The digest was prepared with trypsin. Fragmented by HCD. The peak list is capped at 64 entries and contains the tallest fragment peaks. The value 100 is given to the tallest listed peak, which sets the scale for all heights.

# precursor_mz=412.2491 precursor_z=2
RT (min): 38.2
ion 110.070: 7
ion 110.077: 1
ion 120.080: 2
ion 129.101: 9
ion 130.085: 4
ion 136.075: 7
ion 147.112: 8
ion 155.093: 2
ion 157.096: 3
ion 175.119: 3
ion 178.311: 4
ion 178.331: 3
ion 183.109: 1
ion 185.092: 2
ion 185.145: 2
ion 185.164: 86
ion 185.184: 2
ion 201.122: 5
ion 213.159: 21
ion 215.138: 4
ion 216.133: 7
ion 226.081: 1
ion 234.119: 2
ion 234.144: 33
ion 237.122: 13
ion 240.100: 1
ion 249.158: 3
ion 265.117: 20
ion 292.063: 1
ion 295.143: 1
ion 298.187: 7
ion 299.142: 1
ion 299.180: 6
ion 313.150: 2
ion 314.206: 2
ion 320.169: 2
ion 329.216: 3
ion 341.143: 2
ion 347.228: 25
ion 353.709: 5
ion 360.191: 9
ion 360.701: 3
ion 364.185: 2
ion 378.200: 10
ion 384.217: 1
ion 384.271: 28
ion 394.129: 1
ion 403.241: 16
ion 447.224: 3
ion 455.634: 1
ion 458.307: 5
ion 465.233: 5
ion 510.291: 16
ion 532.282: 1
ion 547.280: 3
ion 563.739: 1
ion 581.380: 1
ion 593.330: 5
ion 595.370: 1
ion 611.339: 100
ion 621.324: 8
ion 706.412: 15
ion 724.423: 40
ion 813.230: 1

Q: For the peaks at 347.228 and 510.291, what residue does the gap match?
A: The difference is 163.063, which corresponds to tyrosine (Y), residue mass 163.063.

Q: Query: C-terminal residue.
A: Lysine (K)

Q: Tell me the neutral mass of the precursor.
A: Mass (neutral) 822.484 Da, computed as (m/z − 1.00728) × 2.

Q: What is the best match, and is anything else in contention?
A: VLTYLSK
Reliability: 99%

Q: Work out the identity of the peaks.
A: y1-H2O 129.101 | y1-NH3 130.085 | Y immonium 136.075 | y1 147.112 | a2 185.164 | internal LS 201.122 | b2 213.159 | internal LT 215.138 | y2-H2O 216.133 | y2 234.144 | internal TY-CO 237.122 | internal TY 265.117 | b3 314.206 | y3-H2O 329.216 | y3 347.228 | y6-H2O^2 353.709 | internal LTY-H2O 360.191 | internal YLS 364.185 | internal LTY 378.200 | p-H2O^2 403.241 | internal TYLS 465.233 | y4 510.291 | y5-H2O 593.330 | y5 611.339 | y6-H2O 706.412 | y6 724.423

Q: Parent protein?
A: Superkiller protein 3 (AAT19DRAFT_10385, A0A2T0A0J2, Rhodotorula toruloides), residues 953 to 959; it is shared, with other genes numbering 1.

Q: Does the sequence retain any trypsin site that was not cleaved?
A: No.

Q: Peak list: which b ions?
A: b2 and b3.